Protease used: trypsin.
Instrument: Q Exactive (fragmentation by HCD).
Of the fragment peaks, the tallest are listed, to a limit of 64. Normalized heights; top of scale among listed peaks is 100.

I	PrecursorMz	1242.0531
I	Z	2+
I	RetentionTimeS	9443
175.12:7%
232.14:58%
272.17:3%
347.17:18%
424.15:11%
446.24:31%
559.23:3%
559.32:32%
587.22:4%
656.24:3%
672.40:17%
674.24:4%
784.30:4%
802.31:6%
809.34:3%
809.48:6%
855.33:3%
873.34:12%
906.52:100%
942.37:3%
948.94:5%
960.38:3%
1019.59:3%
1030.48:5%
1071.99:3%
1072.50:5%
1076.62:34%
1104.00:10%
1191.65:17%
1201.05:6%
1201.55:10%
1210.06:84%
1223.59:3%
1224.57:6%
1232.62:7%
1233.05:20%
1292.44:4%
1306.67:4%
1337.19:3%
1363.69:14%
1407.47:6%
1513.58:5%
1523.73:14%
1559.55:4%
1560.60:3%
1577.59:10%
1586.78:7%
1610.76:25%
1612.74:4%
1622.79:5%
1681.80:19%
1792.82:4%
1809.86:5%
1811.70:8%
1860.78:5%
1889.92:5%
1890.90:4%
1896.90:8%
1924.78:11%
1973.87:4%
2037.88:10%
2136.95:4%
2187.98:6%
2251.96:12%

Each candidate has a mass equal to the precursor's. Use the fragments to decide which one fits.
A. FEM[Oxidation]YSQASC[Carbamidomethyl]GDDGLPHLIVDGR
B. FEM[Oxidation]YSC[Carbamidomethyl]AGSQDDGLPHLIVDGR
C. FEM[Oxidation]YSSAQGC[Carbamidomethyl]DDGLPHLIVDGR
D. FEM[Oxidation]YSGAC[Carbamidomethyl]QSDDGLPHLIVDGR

Option: A; peptide: FEM[Oxidation]YSQASC[Carbamidomethyl]GDDGLPHLIVDGR. Matched b and y ions: 32 for A, 28 for B, 30 for C and 30 for D.

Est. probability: 99%
Ions assigned:
mz,ion
175.12,y1
232.14,y2
347.17,y3
424.15,b3
446.24,y4
559.23,a4
559.32,y5
587.22,b4
656.24,b5-H2O
672.40,y6
674.24,b5
784.30,b6-H2O
802.31,b6
809.34,b7-CH4SO
855.33,b7-H2O
873.34,b7
906.52,y8
942.37,b8-H2O
948.94,y18(2+)
960.38,b8
1019.59,y9
1030.48,y19(2+)
1071.99,y20-CH4SO(2+)
1072.50,y20-CH4SO(2+) M+1
1076.62,y10
1104.00,y20(2+)
1191.65,y11
1210.06,parent-CH4SO(2+)
1233.05,parent-H2O(2+)
1306.67,y12
1363.69,y13
1523.73,y14
1577.59,b14
1610.76,y15
1681.80,y16
1792.82,y17-NH3
1809.86,y17
1811.70,b16
1860.78,b17-CH4SO
1896.90,y18
1924.78,b17
1973.87,b18-CH4SO
2037.88,b18
2136.95,b19
2187.98,b20-CH4SO
2251.96,b20